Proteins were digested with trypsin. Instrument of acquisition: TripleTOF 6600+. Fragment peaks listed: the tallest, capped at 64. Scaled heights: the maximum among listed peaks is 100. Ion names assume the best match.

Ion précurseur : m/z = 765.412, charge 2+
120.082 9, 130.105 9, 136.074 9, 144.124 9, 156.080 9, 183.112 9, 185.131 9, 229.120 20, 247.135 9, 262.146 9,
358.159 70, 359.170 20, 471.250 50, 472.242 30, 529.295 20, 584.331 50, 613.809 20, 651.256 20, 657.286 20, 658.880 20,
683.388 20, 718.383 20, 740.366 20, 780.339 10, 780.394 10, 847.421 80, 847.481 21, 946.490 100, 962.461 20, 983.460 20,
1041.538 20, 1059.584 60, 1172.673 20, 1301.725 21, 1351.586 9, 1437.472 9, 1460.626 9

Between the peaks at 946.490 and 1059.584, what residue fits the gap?
The difference is 113.094, which corresponds to leucine or isoleucine (L/I), residue mass 113.084.

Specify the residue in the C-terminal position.
Arginine, R.

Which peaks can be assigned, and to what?
262.146 is y2 +SR | 718.383 is y6 | 847.421 is y7 +E | 946.490 is y8 +V | 1059.584 is y9 +I | 1172.673 is y10 +I | 1301.725 is y11 +E | 229.120 is b2 +DI | 358.159 is b3 +E | 471.250 is b4 +I | 584.331 is b5 +I | 683.388 is b6 +V | 1041.538 is b9 +EQT | 472.242 is y4-NH3

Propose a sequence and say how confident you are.
DIEIIVEQTQVSR (confident)